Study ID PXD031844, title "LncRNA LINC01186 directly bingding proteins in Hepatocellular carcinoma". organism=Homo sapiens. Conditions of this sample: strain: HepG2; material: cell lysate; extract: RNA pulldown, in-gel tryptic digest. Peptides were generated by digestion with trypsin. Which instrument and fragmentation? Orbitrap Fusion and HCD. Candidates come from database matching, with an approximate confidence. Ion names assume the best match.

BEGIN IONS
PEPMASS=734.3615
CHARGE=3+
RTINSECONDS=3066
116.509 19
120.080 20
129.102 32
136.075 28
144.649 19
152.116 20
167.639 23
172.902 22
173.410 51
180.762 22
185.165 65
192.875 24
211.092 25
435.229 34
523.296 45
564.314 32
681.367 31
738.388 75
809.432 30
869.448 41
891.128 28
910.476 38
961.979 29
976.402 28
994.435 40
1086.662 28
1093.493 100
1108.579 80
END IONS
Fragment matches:
136.075,Imm-Y
523.296,y(5)
681.367,y(7)
738.388,y(8)
809.432,y(9)
910.476,y(10)
976.402,b(7)-18
994.435,b(7)
1093.493,b(8)
1108.579,y(12)
Ranked matches:
  RYWEEETVPTTAGASPGPPR (fairly confident)
Calculated mass: 2200.0549 Da | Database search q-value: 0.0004 | Protein: WD repeat-containing protein 46 (WDR46, O15213) | Protein positions: 27-46 | Taxon: Homo sapiens